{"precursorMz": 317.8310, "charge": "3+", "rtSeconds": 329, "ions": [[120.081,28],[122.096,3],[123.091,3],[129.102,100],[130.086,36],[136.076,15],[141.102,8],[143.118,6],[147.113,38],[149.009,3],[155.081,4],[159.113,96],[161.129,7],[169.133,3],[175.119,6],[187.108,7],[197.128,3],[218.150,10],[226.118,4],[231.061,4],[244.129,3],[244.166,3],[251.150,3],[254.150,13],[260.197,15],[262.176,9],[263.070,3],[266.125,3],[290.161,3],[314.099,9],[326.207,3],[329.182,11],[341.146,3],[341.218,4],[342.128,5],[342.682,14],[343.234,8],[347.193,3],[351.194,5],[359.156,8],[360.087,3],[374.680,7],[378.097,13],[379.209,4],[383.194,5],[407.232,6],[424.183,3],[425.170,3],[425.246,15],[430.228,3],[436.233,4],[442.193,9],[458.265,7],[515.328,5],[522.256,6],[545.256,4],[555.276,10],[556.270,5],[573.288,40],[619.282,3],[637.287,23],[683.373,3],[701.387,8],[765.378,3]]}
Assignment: SVKDDM[Oxidation]LK, probability 99%
Theoretical neutral mass: 950.4743 Da
Intensity explained: 62%
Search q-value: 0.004
Order not fixed by the main ion series: S1-V2
Fragment matches:
129.102 y1-H2O
130.086 y1-NH3
147.113 y1
159.113 a2
187.108 b2
260.197 y2
343.234 y3-CH4SO
351.194 y6-CH4SO(2+)
359.156 int KDD
374.680 y6-NH3(2+)
378.097 int DDM[Oxidation]
383.194 y6(2+)
407.232 y3
430.228 b4
522.256 y4
545.256 b5
573.288 y5-CH4SO
619.282 y5-H2O
637.287 y5
701.387 y6-CH4SO
765.378 y6

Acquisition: Digestion was done with trypsin. Run on Q Exactive HF, fragmented with HCD.